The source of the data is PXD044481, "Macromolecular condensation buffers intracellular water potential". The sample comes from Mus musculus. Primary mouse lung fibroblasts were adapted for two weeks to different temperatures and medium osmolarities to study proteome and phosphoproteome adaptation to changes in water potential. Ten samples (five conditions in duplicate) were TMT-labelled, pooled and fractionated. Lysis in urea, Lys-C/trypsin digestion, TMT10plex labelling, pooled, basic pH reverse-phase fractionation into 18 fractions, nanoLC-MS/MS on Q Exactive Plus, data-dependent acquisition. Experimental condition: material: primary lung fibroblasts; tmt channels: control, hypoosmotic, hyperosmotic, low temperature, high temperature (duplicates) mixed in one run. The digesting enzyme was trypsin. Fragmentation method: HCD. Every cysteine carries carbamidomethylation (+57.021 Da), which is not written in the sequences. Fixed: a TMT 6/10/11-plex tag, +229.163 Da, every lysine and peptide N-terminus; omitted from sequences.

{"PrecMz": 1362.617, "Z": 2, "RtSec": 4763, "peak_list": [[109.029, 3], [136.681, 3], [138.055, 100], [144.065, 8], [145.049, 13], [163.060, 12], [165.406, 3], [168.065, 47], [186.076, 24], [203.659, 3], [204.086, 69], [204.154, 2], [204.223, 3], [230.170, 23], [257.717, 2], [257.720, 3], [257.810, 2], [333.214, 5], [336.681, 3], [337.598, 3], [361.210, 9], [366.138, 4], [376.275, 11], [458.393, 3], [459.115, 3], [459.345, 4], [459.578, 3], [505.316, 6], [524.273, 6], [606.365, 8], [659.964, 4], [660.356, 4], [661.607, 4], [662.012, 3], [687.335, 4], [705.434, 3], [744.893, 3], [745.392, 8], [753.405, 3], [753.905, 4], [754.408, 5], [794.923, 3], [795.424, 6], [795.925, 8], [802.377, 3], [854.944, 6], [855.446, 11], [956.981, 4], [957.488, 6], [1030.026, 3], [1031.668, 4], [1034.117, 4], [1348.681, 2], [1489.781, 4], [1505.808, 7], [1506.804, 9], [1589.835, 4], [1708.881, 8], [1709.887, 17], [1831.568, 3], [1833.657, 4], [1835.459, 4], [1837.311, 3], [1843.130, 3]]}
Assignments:
376.275 → y(1)+ +K
505.316 → y(2)+ +E
606.365 → y(3)+ +T
705.434 → y(4)+ +V
361.210 → b(1)+ +M
524.273 → b(2)+ +Y
687.335 → b(3)+ +Y
333.214 → a(1)+
138.055 → oxonium HexNAc fragment
144.065 → oxonium HexNAc fragment
168.065 → oxonium HexNAc-2H2O
186.076 → oxonium HexNAc-H2O
204.086 → oxonium HexNAc
366.138 → oxonium HexHexNAc
753.405 → Y0++
854.944 → Y1++
1505.808 → Y0+
1708.881 → Y1+
230.170 → tag ion
753.905 → Y0++ 13C
754.408 → Y0++ 13C2
855.446 → Y1++ 13C
1506.804 → Y0+ 13C
1709.887 → Y1+ 13C
Best hit: MYYN[Glycan:HexNAc2Hex5]VTEK as its M+2 isotope
Reliability: high, 90%
Elemental formula: C109[13C]8H186N14[15N]2O54S | Theoretical neutral mass: 2721.2230 Da | Share of listed intensity explained: 71% | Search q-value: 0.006 | Protein match: Prolyl 3-hydroxylase 1 (P3h1, Q3V1T4) | Organism: Mus musculus | Neutral mass: 2723.219 Da (M+2 peak) | Order not shown by the fragments: none